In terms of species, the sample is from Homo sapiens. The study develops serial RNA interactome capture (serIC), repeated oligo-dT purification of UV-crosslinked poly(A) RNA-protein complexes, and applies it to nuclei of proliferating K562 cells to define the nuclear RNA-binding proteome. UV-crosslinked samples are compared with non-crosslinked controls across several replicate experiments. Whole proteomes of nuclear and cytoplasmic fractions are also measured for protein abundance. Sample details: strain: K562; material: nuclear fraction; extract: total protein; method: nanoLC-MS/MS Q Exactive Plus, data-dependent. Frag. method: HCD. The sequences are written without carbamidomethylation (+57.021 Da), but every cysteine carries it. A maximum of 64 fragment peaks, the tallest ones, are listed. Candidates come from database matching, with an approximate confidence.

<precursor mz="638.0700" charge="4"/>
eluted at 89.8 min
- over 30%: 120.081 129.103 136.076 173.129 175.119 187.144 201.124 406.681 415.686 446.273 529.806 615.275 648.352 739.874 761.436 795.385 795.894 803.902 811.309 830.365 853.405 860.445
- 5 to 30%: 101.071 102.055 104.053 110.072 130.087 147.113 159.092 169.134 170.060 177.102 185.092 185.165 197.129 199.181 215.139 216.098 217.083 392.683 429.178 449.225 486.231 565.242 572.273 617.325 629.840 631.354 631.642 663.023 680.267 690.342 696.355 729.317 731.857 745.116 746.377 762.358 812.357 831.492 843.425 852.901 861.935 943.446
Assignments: 101.07 -> immonium Q, 102.06 -> immonium E, 120.08 -> immonium F, 175.12 -> y1, 406.68 -> b7-H2O++, 415.69 -> b7++, 446.27 -> y4, 486.23 -> b4, 615.28 -> b5, 631.35 -> y6, 696.36 -> y12++, 729.32 -> b6, 739.87 -> y13++, 746.38 -> y7, 795.39 -> b13++, 795.89 -> b13++ isotope, 803.90 -> y14++, 812.36 -> b7-H2O, 830.37 -> b7, 852.90 -> b14++, 860.45 -> y15++, 943.45 -> b8
Possible sequences:
1. REEAENTLQSFRQDVDNASLAR [0.90]
Modifications: none; Theoretical neutral mass: 2548.2266 Da; Cleavages seen: 13 of 21; Protein match: Vimentin (VIM, P08670); Protein positions: 196-217; Organism: Homo sapiens; Measured neutral mass: 2548.251 Da